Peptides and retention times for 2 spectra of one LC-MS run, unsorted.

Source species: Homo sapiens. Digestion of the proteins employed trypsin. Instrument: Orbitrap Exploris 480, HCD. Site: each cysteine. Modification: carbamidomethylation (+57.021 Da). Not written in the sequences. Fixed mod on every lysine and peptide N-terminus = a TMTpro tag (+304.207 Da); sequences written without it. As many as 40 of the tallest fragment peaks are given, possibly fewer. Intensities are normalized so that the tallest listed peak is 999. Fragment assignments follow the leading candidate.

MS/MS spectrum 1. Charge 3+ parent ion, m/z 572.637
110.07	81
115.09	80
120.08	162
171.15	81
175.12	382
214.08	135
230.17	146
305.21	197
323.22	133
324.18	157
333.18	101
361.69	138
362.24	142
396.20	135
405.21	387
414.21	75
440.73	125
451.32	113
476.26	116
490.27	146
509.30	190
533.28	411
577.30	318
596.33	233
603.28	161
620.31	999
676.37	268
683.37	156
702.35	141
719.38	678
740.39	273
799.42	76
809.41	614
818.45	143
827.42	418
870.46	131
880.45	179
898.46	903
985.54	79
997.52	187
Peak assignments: 175.12: y1, 476.26: y4, 533.28: y5, 620.31: y6, 719.38: y7, 818.45: y8, 362.24: b1, 509.30: b2, 596.33: b3, 683.37: b4, 740.39: b5, 827.42: b6, 898.46: b7, 997.52: b8, 603.28: y6-NH3, 702.35: y7-NH3, 809.41: b6-H2O, 880.45: b7-H2O, 799.42: a6, 870.46: a7, 120.08: imm. F, 305.21: cleaved tag
Sequence: GFSSGSAVVSGGSR[Deamidated]R - good, 90%
Retention time: 45.4 min

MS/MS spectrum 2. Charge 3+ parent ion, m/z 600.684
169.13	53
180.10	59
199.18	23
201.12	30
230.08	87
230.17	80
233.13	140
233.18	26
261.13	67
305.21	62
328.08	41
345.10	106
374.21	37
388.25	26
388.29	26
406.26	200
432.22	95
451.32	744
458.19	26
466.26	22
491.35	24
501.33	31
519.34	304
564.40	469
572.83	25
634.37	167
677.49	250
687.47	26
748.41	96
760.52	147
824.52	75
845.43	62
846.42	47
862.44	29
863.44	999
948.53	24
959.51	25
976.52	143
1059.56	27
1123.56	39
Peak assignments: 451.32: y1, 564.40: y2, 677.49: y3, 824.52: y4, 406.26: b1, 519.34: b2, 634.37: b3, 748.41: b4, 863.44: b5, 976.52: b6, 1123.56: b7, 760.52: y4-CH4SO, 501.33: b2-H2O, 845.43: b5-H2O, 846.42: b5-NH3, 959.51: b6-NH3, 1059.56: b7-CH4SO, 491.35: a2, 948.53: a6, 230.08: internal N[Deamidated]N, 233.13: internal IM[Oxidation]-CO, 261.13: internal IM[Oxidation], 345.10: internal N[Deamidated]ND, 374.21: internal IM[Oxidation]L, 458.19: internal LN[Deamidated]ND, 305.21: cleaved tag
Sequence: TLN[Deamidated]NDIM[Oxidation]LIK - firm, 98%
Retention time: 86.9 min